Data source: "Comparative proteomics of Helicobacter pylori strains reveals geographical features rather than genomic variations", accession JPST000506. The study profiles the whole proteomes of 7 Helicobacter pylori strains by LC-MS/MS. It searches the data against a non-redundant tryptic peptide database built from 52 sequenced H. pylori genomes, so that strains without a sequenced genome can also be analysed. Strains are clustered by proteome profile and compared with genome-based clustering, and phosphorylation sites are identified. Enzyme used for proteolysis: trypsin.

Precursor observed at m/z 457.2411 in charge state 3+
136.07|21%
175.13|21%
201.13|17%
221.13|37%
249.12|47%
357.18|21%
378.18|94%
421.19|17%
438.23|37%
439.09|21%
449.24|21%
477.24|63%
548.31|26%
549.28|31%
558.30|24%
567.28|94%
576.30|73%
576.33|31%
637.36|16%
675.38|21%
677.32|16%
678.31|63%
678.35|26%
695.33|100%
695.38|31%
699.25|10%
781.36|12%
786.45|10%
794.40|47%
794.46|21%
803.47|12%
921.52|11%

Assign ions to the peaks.
a2 221.13
b2 249.12
int(VQE) 357.18
b3 378.18
y3 438.23
a4 449.24
b4 477.24
a5 548.31
y4-H2O 549.28
b5-H2O 558.30
y4 567.28
b5 576.30
b6 675.38
y5-H2O 677.32
y5-NH3 678.31
y5 695.33
y6 794.40

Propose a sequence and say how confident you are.
TFEVVVQEYQK, 99%

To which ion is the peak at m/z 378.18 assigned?
m/z 378.18 is labelled b3, which refers to the first 3 residues (TFE), charge 1+.

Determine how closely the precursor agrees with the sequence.
The m/z should be 457.2381 in theory, so the error is +6.5 ppm.

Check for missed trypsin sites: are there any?
None present.

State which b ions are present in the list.
b2, b3, b4, b5 and b6.